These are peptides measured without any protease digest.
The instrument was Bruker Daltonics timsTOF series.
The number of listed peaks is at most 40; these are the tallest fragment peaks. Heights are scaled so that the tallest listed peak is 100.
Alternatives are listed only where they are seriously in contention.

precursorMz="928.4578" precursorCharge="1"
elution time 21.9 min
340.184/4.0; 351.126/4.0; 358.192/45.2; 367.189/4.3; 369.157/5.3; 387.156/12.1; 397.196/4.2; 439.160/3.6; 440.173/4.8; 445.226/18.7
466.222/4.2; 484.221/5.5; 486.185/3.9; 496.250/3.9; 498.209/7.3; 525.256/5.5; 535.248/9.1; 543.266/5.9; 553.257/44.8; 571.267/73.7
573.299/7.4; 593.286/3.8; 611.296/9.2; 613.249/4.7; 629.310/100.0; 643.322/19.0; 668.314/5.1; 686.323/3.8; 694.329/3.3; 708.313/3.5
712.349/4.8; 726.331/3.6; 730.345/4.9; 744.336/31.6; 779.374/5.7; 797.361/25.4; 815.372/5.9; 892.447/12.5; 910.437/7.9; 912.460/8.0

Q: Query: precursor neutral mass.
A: 927.451 Da. Working: subtract the proton mass 1.00728 from the m/z, then multiply by 1.

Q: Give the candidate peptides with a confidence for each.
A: IADPSSPEL
Probability correct: 0.99
Alternative assignments: -

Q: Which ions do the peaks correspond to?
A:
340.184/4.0 [y(3)-H2O]; 351.126/4.0 [?]; 358.192/45.2 [y(3)]; 367.189/4.3 [?]; 369.157/5.3 [?]; 387.156/12.1 [?]; 397.196/4.2 [?]; 439.160/3.6 [?]; 440.173/4.8 [?]; 445.226/18.7 [y(4)]
466.222/4.2 [b(5)-H2O]; 484.221/5.5 [?]; 486.185/3.9 [?]; 496.250/3.9 [?]; 498.209/7.3 [int(PSSPE)]; 525.256/5.5 [?]; 535.248/9.1 [?]; 543.266/5.9 [a(6)]; 553.257/44.8 [b(6)-H2O]; 571.267/73.7 [b(6)]
573.299/7.4 [?]; 593.286/3.8 [?]; 611.296/9.2 [y(6)-H2O]; 613.249/4.7 [?]; 629.310/100.0 [y(6)]; 643.322/19.0 [?]; 668.314/5.1 [b(7)]; 686.323/3.8 [?]; 694.329/3.3 [?]; 708.313/3.5 [?]
712.349/4.8 [?]; 726.331/3.6 [y(7)-H2O]; 730.345/4.9 [?]; 744.336/31.6 [y(7)]; 779.374/5.7 [?]; 797.361/25.4 [b(8)]; 815.372/5.9 [y(8)]; 892.447/12.5 [?]; 910.437/7.9 [precursor-H2O]; 912.460/8.0 [?]

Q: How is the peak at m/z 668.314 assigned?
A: The signal at m/z 668.314 corresponds to b(7), namely the first 7 residues (IADPSSP), charge 1+.